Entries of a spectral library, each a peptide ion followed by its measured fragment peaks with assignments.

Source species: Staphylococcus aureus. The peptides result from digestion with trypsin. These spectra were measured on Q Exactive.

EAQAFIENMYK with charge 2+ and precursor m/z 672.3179
120.08:13 <F immonium>
129.07:4
129.10:9 <y1-18>
130.09:5 <y1-17>
136.08:12 <Y immonium>
147.11:11 <y1>
155.08:14
172.11:4 <internal AQ-28>
173.09:11 <a2>
183.07:4
183.08:22 <b2-18>
185.16:3
200.10:16 <internal AQ>
219.11:5 <internal AF>
233.16:8 <internal FI-28>
243.13:4 <internal IE>
244.09:3 <internal EN>
261.16:4 <internal FI>
283.14:5
294.11:3
310.17:19 <y2>
311.13:100 <b3-18>
329.14:20 <b3>
337.15:9
347.17:4 <internal QAF>
357.18:8 <internal IEN>
365.14:8
375.13:11 <internal ENM>
382.17:38 <b4-18>
390.20:4 <internal FIE>
400.18:8 <b4>
409.15:6 <internal NMY>
412.22:4
415.23:5
441.22:15 <y3>
488.22:6 <internal IENM>
504.24:7 <internal FIEN>
519.25:3 <a5>
529.24:8 <b5-18>
538.23:9 <y4-17>
547.25:4 <b5>
555.26:28 <y4>
559.29:4
635.28:5
666.29:13 <y5-18>
684.30:57 <y5>
706.32:5
747.44:8
756.69:3
780.36:5 <y6-17>
786.75:5
797.38:71 <y6>
816.37:4
820.35:3
860.52:4
931.56:8
944.45:89 <y7>
1015.49:72 <y8>
1049.76:4
1116.64:6
1125.53:18 <y9-18>
1143.55:8 <y9>
1223.61:4
1325.75:5
Confidence in the match: 0.99

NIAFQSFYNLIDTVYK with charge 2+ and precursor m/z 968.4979
120.08:16 <F immonium>
129.10:4 <y1-18>
136.08:6 <Y immonium>
155.12:6
156.08:5
183.11:10
191.12:8 <internal AF-28>
200.14:89 <a2>
211.11:8 <b2-17>
216.10:5 <internal QS>
219.11:9 <internal AF>
228.13:100 <b2>
240.13:9
259.11:4
271.18:7 <a3>
276.13:11 <internal FQ>
281.16:5 <b3-18>
282.14:10 <b3-17>
287.12:4
299.17:94 <b3>
310.17:27 <y2>
328.13:5
345.15:4 <internal FQS-18>
347.17:8 <internal AFQ>
363.16:9 <internal FQS>
409.24:10 <y3>
416.19:5
446.24:12 <b4>
510.29:25 <y4>
529.27:4
538.27:4 <internal FYNL>
574.30:6 <b5>
588.25:4
608.29:4 <y5-17>
625.32:36 <y5>
661.33:5 <b6>
736.33:10
737.37:8
738.40:21 <y6>
800.41:5
802.41:4
849.41:5
851.49:12 <y7>
900.42:4
949.50:4
954.44:5
965.53:33 <y8>
975.52:4
986.07:4
1021.48:5
1054.52:4
1128.59:44 <y9>
1182.58:4
1199.59:6
1275.66:31 <y10>
1295.61:5
1362.69:71 <y11>
1399.67:6
1455.71:4
1473.72:22 <y12-17>
1490.74:23 <y12>
1637.81:26 <y13>
1708.86:14 <y14>
1769.68:5
Confidence in the match: 0.99

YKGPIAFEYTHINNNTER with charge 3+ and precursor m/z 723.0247
120.08:4 <F immonium>
122.08:10
127.09:6 <internal GP-28>
129.10:93
136.08:16 <Y immonium>
155.08:13 <internal GP>
175.12:10 <y1>
183.15:7 <internal PI-28>
211.14:4 <internal PI>
214.12:8
219.11:4 <internal AF>
239.11:3 <internal TH>
240.17:4
247.14:11
268.16:10 <internal GPI>
275.14:12 <b2-17>
282.18:5 <internal PIA>
292.16:31 <b2>
311.21:5
339.20:8 <internal GPIA>
348.15:3 <internal AFE>
349.19:7 <b3>
415.70:6
458.28:4
486.27:3
519.25:5 <y4>
549.77:3 <y9^2>
558.29:3 <internal PIAFE>
587.32:3
604.34:13
615.31:4
633.29:4 <y5>
640.33:4
730.31:4 <y6-17>
747.34:48 <y6>
850.44:3
860.42:32 <y7>
879.43:3
906.47:3 <b8>
929.44:8 <y16-18^2>
992.50:3
997.48:41 <y8>
1016.47:5
1044.46:3
1098.53:23 <y9>
1110.63:3
1123.54:3
1129.57:4
1261.59:27 <y10>
1307.64:3 <b11>
1324.66:34
1390.63:19 <y11>
1520.68:3 <y12-17>
1537.70:30 <y12>
1608.74:30 <y13>
1608.74:6
1818.87:21 <y15>
1858.88:17 <y16-17>
1875.89:100 <y16>
1986.97:3 <y17-17>
2003.99:24 <y17>
2105.02:4
2115.98:4
2150.03:5
Confidence in the match: 0.99